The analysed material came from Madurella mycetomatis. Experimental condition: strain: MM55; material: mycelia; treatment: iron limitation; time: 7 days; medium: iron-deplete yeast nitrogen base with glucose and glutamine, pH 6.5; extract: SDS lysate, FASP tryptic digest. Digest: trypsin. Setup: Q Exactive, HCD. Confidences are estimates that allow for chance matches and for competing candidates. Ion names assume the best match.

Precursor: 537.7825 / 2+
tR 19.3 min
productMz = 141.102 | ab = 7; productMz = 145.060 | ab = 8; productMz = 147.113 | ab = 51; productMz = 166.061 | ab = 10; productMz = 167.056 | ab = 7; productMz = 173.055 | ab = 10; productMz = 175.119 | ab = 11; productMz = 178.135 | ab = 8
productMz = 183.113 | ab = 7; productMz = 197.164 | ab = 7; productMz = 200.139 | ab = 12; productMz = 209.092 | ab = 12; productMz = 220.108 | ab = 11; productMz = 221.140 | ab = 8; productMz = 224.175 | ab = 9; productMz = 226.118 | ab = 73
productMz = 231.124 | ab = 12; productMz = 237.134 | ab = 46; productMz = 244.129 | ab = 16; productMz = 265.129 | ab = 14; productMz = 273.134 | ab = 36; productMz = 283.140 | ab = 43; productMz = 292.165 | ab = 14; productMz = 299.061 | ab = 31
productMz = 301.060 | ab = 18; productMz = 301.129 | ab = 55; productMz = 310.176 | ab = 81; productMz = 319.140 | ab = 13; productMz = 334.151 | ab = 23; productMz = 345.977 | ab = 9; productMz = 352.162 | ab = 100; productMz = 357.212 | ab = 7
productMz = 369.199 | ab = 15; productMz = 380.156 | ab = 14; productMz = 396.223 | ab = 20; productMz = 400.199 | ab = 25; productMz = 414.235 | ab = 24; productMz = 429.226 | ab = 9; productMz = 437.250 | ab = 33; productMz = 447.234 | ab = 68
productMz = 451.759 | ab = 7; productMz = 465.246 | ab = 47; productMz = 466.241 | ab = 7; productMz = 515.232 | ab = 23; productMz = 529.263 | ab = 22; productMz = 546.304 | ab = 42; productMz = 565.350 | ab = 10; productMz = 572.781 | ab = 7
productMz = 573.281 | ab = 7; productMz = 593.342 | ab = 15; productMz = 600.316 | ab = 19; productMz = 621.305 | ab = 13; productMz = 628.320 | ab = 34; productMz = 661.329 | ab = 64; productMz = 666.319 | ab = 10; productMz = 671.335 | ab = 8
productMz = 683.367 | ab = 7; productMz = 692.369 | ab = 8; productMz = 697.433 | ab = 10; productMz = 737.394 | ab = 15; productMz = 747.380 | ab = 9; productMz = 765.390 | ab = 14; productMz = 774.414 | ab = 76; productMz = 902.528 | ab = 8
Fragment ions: 352.162 -> int. DVH, 310.176 -> y2+, 774.414 -> y6+, 447.234 -> y3+, 661.329 -> y5+, 301.129 -> int. HY, 147.113 -> y1+, 465.246 -> int. IDVH, 237.134 -> int. VH, 283.140 -> b3-H2O+, 546.304 -> y4+, 273.134 -> int. HY-CO, 400.199 -> int. VHY, 414.235 -> b4+, 529.263 -> b5+, 396.223 -> b4-H2O+, 244.129 -> int. DK, 737.394 -> a7+, 765.390 -> b7+, 292.165 -> y2-H2O+, 173.055 -> b2+, 747.380 -> b7-H2O+, 429.226 -> y3-H2O+, 145.060 -> a2+, 451.759 -> y7++, 357.212 -> int. DKI
Peptide call: GDKIDVHYK
Certainty: 99%
Chemical formula: C48H75N13O15
Theoretical neutral mass: 1073.5506 Da
Mass error: -0.1 ppm
Bond coverage: 7 of 8
From protein: peptidylprolyl isomerase (MMYC01_208416, A0A175VU80)
Organism: Madurella mycetomatis
Neutral mass: 1073.550 Da
Stretches of unproven order: G1-D2